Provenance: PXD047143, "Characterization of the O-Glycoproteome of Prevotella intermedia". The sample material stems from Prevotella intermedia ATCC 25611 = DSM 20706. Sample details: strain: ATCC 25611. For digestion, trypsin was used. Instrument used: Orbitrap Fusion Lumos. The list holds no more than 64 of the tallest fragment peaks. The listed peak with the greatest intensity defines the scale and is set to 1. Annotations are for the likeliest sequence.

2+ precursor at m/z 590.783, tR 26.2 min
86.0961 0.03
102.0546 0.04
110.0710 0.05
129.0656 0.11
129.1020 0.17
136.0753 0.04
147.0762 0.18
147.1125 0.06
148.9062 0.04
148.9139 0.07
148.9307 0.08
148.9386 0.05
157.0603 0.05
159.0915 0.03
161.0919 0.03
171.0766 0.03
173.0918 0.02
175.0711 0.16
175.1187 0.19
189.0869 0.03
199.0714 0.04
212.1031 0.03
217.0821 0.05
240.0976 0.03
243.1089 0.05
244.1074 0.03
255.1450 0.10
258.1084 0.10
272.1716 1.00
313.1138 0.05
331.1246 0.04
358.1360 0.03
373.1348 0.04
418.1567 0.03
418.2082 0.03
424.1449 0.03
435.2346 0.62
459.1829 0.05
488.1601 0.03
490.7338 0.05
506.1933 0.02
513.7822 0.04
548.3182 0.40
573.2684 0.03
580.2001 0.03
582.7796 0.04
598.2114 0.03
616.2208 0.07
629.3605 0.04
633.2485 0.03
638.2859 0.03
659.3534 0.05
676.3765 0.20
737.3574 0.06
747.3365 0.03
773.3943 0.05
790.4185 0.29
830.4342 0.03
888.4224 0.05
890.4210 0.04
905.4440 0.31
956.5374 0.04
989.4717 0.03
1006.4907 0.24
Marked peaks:
- imm L/I, 86.0961
- imm Y, 136.0753
- a2+, 147.0762
- b2-H2O+, 157.0603
- int(ST-CO), 161.0919
- int(ST-H2O), 171.0766
- b2+, 175.0711
- y1+, 175.1187
- int(ST), 189.0869
- int(TD-H2O), 199.0714
- int(TD), 217.0821
- int(NQ), 243.1089
- y2-NH3+, 255.1450
- b3-H2O+, 258.1084
- y2+, 272.1716
- int(TDN-H2O), 313.1138
- int(TDN), 331.1246
- int(DNQ), 358.1360
- b4-H2O+, 373.1348
- int(STDN), 418.1567
- y3-NH3+, 418.2082
- y3+, 435.2346
- int(TDNQ), 459.1829
- b5-NH3+, 488.1601
- y4+, 548.3182
- b6-NH3+, 616.2208
- b6+, 633.2485
- y5-NH3+, 659.3534
- y5+, 676.3765
- y6-NH3+, 773.3943
- y6+, 790.4185
- y7-NH3+, 888.4224
- y7+, 905.4440
- y8-NH3+, 989.4717
- y8+, 1006.4907
Potential peptides:
* SSTDNQLYPR - high
Monoisotopic mass: 1179.5520 Da
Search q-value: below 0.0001
Neutral mass: 1179.551 Da
Residues the ladder does not order: none